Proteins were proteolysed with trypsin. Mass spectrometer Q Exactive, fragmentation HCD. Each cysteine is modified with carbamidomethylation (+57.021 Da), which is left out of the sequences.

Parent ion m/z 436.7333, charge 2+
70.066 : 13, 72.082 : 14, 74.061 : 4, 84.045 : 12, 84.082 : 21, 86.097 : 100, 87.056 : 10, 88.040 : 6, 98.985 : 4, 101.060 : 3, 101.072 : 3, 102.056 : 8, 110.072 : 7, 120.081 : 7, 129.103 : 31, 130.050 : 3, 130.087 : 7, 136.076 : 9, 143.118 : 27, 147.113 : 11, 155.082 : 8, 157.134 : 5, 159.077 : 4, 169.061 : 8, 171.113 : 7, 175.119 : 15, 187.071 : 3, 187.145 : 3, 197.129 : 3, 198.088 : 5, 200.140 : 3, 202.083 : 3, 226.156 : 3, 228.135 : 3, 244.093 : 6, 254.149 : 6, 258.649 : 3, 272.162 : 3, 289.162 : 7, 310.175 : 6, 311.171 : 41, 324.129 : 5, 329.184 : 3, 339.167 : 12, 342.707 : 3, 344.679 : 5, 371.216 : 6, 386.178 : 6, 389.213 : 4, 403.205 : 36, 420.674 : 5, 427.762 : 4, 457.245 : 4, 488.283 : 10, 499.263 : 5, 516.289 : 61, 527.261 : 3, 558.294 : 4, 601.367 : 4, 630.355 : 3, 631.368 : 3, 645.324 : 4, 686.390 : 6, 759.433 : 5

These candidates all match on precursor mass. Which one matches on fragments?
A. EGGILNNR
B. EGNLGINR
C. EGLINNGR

The answer is A. b and y ion matches: 8 for A, 4 for B and 3 for C.

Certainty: 99%
Ion assignments: 84.045 (immonium E-H2O), 86.097 (immonium L/I), 87.056 (immonium N), 102.056 (a1), 143.118 (int. GI-CO), 159.077 (a2), 169.061 (b2-H2O), 171.113 (int. GI), 175.119 (y1), 187.071 (b2), 200.140 (int. LN-CO), 228.135 (int. LN), 244.093 (b3), 258.649 (y4²⁺), 289.162 (y2), 339.167 (b4-H2O), 386.178 (y3-NH3), 403.205 (y3), 499.263 (y4-NH3), 516.289 (y4), 686.390 (y6)